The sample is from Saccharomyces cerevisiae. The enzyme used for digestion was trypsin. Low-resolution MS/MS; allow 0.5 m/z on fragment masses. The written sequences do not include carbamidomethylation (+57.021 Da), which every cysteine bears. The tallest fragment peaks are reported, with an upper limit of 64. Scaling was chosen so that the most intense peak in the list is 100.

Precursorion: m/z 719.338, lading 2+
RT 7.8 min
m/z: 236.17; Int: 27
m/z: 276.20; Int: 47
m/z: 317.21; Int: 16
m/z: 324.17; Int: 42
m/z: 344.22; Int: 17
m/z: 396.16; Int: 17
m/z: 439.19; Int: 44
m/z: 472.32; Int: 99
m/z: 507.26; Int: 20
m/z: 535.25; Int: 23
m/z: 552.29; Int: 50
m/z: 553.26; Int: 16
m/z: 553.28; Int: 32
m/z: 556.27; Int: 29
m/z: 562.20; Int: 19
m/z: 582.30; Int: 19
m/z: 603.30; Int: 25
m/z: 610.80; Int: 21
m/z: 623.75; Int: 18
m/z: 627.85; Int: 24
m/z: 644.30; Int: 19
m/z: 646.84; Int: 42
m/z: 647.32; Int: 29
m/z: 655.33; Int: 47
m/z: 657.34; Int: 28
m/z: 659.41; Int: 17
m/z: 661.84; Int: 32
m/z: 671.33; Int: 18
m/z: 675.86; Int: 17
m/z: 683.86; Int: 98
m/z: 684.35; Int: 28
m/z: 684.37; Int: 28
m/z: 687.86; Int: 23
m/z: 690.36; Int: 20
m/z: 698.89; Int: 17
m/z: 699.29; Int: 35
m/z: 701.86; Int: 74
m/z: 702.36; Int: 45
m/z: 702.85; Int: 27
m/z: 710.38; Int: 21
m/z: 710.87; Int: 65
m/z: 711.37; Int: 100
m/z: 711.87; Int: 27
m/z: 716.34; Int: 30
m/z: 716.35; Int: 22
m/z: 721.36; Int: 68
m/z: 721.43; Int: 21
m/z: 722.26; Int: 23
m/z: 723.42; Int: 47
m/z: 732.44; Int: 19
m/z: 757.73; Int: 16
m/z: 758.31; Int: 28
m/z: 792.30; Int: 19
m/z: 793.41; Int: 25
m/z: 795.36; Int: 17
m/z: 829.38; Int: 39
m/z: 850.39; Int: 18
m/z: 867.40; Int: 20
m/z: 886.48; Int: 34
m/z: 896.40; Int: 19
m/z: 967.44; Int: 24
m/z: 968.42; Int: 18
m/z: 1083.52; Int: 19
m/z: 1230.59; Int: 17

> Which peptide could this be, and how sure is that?
AHDDLYNHPVEK (almost certain, 99%)

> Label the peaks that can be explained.
276.20 (y2), 324.17 (b3), 439.19 (b4), 472.32 (y4), 552.29 (b5), 553.26 (b5 iso1), 683.86 (y11++), 710.38 (precursor-H2O++), 723.42 (y6), 829.38 (b7), 886.48 (y7)

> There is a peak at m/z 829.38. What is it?
The ion b7 gives the peak at m/z 829.38; it corresponds to the first 7 residues (AHDDLYN), charge 1+.